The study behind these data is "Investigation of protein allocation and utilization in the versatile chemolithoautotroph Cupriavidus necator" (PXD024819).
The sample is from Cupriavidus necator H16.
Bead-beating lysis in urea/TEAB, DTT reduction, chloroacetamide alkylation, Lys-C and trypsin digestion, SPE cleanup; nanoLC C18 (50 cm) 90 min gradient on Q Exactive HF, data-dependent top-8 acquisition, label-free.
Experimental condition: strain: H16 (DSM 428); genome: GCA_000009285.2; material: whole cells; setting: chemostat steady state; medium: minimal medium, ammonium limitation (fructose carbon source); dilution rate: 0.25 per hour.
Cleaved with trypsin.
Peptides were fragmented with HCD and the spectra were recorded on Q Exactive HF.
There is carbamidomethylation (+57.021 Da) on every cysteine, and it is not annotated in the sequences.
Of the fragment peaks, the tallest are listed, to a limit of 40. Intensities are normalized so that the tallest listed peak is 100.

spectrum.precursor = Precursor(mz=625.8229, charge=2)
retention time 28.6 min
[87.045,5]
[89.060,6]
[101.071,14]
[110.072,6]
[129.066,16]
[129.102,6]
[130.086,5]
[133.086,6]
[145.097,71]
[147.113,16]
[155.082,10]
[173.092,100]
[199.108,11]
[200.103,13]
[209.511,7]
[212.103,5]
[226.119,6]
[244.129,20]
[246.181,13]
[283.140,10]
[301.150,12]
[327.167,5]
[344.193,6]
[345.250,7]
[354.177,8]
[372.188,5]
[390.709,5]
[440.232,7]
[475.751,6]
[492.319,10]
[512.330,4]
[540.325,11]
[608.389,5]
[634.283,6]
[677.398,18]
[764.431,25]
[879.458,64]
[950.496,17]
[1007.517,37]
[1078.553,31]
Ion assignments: 147.113 -> y(1) +K; 246.181 -> y(2) +V; 345.250 -> y(3) +V; 492.319 -> y(4) +F; 677.398 -> y(6) +GQ; 764.431 -> y(7) +S; 879.458 -> y(8) +N(+0.98); 440.232 -> y(8) 2+; 950.496 -> y(9) +A; 475.751 -> y(9) 2+; 1007.517 -> y(10) +G; 1078.553 -> y(11) +A; 173.092 -> b(2) +TA; 244.129 -> b(3) +A; 301.150 -> b(4) +G; 372.188 -> b(5) +A; 129.102 -> y(1)-H2O; 130.086 -> y(1)-NH3; 155.082 -> b(2)-H2O; 226.119 -> b(3)-H2O; 283.140 -> b(4)-H2O; 354.177 -> b(5)-H2O; 145.097 -> a(2); 344.193 -> a(5); 129.066 -> internal-AG; 200.103 -> internal-AAG; 101.071 -> immonium Q
Leading candidate: TAAGAN(+0.98)SGQFVVK
P(correct): 99%
PTMs: deamidation on N6 | Elemental formula: C54H87N15O19 | Calculated monoisotopic mass: 1249.6303 Da | Precursor mass error: +0.8 ppm | Backbone bonds with an ion: 10 of 12 | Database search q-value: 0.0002 | From protein: Flagellin (fliC, Q0JYN2) | Observed mass: 1249.631 Da